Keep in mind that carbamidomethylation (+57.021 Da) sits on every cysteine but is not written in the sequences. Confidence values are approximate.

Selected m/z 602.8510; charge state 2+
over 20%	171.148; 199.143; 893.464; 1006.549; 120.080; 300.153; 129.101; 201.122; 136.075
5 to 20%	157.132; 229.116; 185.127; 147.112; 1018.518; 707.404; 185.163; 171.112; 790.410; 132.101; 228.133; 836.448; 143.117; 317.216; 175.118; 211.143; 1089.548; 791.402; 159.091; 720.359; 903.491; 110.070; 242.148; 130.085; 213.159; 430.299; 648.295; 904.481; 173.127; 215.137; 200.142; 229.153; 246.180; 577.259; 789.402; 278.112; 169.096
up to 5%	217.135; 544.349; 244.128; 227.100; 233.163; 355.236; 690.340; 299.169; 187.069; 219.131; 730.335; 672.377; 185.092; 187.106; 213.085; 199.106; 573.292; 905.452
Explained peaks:
147.11  y1+
246.18  y2+
317.22  y3+
430.30  y4+
707.40  y6+
836.45  y7+
893.46  y8+
1006.55  y9+
199.14  b2+
129.10  y1-H2O+
130.09  y1-NH3+
229.15  y2-NH3+
171.15  a2+
143.12  internal LG-CO
157.13  internal LA-CO
171.11  internal LG
185.13  internal LA
185.16  internal VL-CO
187.07  internal GE
213.16  internal VL
228.13  internal NL
278.11  internal YN
299.17  internal NLA
300.15  internal LGE
136.08  imm(Y)
Candidates, best first:
- VVLGEYNLAVK, probability 0.99
Modified residues: none; Chemical formula: C56H93N13O16; Calculated mass: 1203.6863 Da; Precursor error: +0.9 ppm; Peptide ends: one end was not made by the enzyme; Order taken from the database: Y6-N7

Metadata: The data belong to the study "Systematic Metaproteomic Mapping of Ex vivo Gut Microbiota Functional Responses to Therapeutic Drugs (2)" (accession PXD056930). Digestion was done with trypsin. Spectra were recorded on Orbitrap Exploris 480 using HCD fragmentation.